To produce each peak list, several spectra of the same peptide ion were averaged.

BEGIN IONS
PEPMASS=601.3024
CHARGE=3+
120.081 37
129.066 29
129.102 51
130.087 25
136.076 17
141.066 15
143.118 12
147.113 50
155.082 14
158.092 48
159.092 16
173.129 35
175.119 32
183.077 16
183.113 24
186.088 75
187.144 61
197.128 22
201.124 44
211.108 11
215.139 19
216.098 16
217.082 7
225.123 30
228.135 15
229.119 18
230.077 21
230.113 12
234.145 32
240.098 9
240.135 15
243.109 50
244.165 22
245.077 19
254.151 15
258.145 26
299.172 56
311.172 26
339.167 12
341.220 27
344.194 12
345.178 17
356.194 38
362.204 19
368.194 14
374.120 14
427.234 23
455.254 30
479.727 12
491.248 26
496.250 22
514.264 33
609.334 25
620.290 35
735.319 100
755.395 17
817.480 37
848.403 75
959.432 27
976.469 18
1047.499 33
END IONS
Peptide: NAIQSLQAQIDEEQSK
Estimated probability: 99%
Not ruled out: none
Mods: none | Formula: C74H124N22O30 | Theoretical neutral mass: 1800.8854 Da | Cleavages seen: 13 of 15
Peak identities: 147.11 [y(1)]; 234.15 [y(2)]; 362.20 [y(3)]; 491.25 [y(4)]; 620.29 [y(5)]; 735.32 [y(6)]; 848.40 [y(7)]; 976.47 [y(8)]; 1047.50 [y(9)]; 186.09 [b(2)]; 299.17 [b(3)]; 427.23 [b(4)]; 514.26 [b(5)]; 129.10 [y(1)-H2O]; 130.09 [y(1)-NH3]; 344.19 [y(3)-H2O]; 345.18 [y(3)-NH3]; 959.43 [y(8)-NH3]; 479.73 [y(8)-H2O 2+]; 496.25 [b(5)-H2O]; 609.33 [b(6)-H2O]; 158.09 [a(2)]; 173.13 [SL-CO internal]; 183.11 [SL-H2O internal]; 201.12 [SL internal]; 216.10 [QS internal]; 217.08 [DE-CO internal]; 229.12 [ID internal]; 245.08 [DE internal]; 374.12 [DEE internal]

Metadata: The sample under study is from Escherichia coli. Note that fragmentation was by HCD.